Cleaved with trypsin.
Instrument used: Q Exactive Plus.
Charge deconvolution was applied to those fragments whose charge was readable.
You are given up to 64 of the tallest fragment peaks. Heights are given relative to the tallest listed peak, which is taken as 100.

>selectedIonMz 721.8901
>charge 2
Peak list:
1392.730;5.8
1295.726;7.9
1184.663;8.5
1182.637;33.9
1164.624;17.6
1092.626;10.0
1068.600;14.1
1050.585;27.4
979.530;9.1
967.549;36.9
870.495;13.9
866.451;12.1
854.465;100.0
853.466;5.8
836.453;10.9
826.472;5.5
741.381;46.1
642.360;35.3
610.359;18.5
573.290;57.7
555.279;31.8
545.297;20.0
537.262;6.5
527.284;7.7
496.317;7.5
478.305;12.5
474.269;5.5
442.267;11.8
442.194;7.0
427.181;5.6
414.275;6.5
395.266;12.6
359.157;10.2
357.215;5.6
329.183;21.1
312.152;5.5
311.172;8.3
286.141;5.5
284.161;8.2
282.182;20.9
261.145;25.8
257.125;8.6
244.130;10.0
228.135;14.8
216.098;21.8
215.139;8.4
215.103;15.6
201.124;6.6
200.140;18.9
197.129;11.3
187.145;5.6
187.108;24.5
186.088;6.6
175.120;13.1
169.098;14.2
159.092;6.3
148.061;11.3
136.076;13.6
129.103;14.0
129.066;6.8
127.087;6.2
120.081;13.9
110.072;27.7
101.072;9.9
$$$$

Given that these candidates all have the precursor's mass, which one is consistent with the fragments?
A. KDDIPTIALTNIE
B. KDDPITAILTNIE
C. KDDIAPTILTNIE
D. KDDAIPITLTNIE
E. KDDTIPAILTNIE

Option: E; peptide: KDDTIPAILTNIE. Looking at matched b and y ions, we get 9 for A, 10 for B, 10 for C, 9 for D and 12 for E.

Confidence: 99%
Peak annotations: 148.061 -> y1; 169.098 -> internal PA; 187.145 -> internal TI-CO; 197.129 -> internal TI-H2O; 200.140 -> internal NI-CO; 215.139 -> internal TI; 216.098 -> internal TN; 228.135 -> internal NI; 244.130 -> b2; 261.145 -> y2; 282.182 -> internal IPA; 311.172 -> internal LTN-H2O; 329.183 -> internal LTN; 359.157 -> b3; 395.266 -> internal IPAI; 442.194 -> b4-H2O; 442.267 -> internal ILTN; 496.317 -> internal PAILT; 545.297 -> a5; 555.279 -> b5-H2O; 573.290 -> b5; 610.359 -> internal PAILTN; 741.381 -> b7; 826.472 -> a8; 836.453 -> b8-H2O; 853.466 -> y8-NH3; 854.465 -> b8; 870.495 -> y8; 967.549 -> b9; 1050.585 -> b10-H2O; 1068.600 -> b10; 1164.624 -> b11-H2O; 1182.637 -> b11; 1295.726 -> b12